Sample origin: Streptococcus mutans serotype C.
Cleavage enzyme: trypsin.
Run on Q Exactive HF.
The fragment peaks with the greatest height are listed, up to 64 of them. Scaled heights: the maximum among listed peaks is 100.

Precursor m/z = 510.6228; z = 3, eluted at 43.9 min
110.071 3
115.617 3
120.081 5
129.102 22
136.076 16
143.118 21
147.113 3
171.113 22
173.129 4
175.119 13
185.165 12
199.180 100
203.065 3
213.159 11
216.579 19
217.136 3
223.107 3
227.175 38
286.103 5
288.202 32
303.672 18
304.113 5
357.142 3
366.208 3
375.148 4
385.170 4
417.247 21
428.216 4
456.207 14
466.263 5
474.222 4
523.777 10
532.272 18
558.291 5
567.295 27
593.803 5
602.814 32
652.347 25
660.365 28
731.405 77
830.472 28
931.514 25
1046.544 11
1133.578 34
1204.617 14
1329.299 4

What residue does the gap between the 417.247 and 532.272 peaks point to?
The two peaks differ by 115.025; this matches aspartate (D), residue mass 115.027.

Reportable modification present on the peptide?
No, nothing to report.

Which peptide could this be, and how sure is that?
IIVASDTVAKDELR, 99%

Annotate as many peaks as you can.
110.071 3 ?
115.617 3 ?
120.081 5 ?
129.102 22 ?
136.076 16 ?
143.118 21 internal-VA-28
147.113 3 ?
171.113 22 internal-VA
173.129 4 ?
175.119 13 y1
185.165 12 internal-IV-28
199.180 100 a2
203.065 3 internal-SD
213.159 11 internal-IV
216.579 19 ?
217.136 3 ?
223.107 3 ?
227.175 38 b2
286.103 5 internal-SDT-18
288.202 32 y2
303.672 18 ?
304.113 5 internal-SDT
357.142 3 ?
366.208 3 y6^2
375.148 4 internal-ASDT
385.170 4 ?
417.247 21 y3
428.216 4 ?
456.207 14 ?
466.263 5 y8^2
474.222 4 ?
523.777 10 y9^2
532.272 18 y4
558.291 5 y10-18^2
567.295 27 y10^2
593.803 5 y11-18^2
602.814 32 y11^2
652.347 25 y12^2
660.365 28 y5
731.405 77 y6
830.472 28 y7
931.514 25 y8
1046.544 11 y9
1133.578 34 y10
1204.617 14 y11
1329.299 4 ?